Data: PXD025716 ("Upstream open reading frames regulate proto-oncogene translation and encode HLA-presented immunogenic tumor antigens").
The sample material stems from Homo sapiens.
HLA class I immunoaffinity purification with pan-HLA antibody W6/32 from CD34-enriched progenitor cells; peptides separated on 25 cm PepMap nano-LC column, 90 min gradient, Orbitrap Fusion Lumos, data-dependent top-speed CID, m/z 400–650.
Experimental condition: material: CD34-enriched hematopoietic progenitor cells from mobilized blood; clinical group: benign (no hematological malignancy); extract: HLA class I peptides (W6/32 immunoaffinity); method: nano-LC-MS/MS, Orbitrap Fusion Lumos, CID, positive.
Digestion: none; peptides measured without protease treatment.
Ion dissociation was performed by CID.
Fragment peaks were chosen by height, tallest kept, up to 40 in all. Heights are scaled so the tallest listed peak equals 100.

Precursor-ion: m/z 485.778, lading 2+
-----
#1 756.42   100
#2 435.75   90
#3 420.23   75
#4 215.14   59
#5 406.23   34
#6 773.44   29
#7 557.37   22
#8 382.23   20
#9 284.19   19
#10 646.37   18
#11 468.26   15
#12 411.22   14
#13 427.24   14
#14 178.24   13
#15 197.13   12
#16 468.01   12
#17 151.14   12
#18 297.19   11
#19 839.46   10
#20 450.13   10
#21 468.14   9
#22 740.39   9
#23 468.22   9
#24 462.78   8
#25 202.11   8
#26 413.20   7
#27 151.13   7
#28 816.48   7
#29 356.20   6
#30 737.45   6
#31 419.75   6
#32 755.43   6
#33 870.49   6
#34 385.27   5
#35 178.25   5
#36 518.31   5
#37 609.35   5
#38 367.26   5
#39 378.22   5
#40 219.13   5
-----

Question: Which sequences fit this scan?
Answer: GPGLQRMVL
Assignment confidence: near certain
Lower-ranked matches: none found

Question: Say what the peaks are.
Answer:
| m/z | ion |
|---|---|
| 420.23 | b8++ |
| 646.37 | y5 |
| 411.22 | b8-H2O++ |
| 839.46 | b8 |
| 740.39 | b7 |
| 816.48 | y7 |
| 518.31 | y4 |
| 609.35 | b6 |
Probable second peptide in the scan: VPSEPKLSL [z=2] - b2 197.13, y2 219.13, b4 413.20, y5 557.37, y7 773.44, y8 870.49